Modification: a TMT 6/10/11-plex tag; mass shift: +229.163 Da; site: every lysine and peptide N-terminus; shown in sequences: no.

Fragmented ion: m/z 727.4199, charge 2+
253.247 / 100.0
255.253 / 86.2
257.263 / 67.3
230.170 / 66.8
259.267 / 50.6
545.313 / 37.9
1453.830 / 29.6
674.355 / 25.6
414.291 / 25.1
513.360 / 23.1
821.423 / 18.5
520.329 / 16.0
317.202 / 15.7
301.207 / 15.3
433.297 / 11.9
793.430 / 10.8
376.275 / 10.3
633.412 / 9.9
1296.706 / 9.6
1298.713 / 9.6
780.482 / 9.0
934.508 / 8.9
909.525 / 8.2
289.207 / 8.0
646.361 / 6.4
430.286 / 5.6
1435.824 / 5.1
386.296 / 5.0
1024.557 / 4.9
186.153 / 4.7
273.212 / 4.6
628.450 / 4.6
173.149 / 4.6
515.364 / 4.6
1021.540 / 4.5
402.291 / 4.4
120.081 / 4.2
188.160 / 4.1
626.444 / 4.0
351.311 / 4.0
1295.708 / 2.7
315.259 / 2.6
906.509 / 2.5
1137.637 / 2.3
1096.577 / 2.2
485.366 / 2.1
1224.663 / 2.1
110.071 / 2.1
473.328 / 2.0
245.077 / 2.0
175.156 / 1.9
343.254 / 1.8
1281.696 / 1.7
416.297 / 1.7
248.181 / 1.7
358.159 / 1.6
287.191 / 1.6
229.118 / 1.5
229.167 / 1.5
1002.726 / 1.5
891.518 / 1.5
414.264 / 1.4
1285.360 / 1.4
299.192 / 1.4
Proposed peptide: SLDEFLSGK [0.99]
PTMs: only the fixed ones
Elemental formula: C60[13C]8H110N12[15N]2O20
Precursor mass error: +1.6 ppm
Intensity explained: 41%
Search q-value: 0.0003
Species: Pisum sativum
Neutral mass: 1452.825 Da
Assigned peaks: 230.170 (tag ion) | 545.313 (b3) | 1453.830 (precursor) | 674.355 (b4) | 821.423 (b5) | 520.329 (y3) | 317.202 (b1) | 433.297 (y2) | 793.430 (a5) | 376.275 (y1) | 633.412 (y4) | 780.482 (y5) | 934.508 (b6) | 909.525 (y6) | 289.207 (a1) | 646.361 (a4) | 430.286 (b2) | 1024.557 (y7) | 1021.540 (b7) | 402.291 (a2) | 120.081 (immonium F) | 906.509 (a6) | 1137.637 (y8) | 358.159 (int(LDE)) | 891.518 (y6-H2O)

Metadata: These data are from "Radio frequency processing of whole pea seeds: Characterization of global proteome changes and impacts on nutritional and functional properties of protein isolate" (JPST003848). Organism(s): Lathyrus oleraceus subsp. oleraceus. Sample conditions: material: seed protein isolate. The protein sample was treated with trypsin for digestion. Spectra from Q Exactive.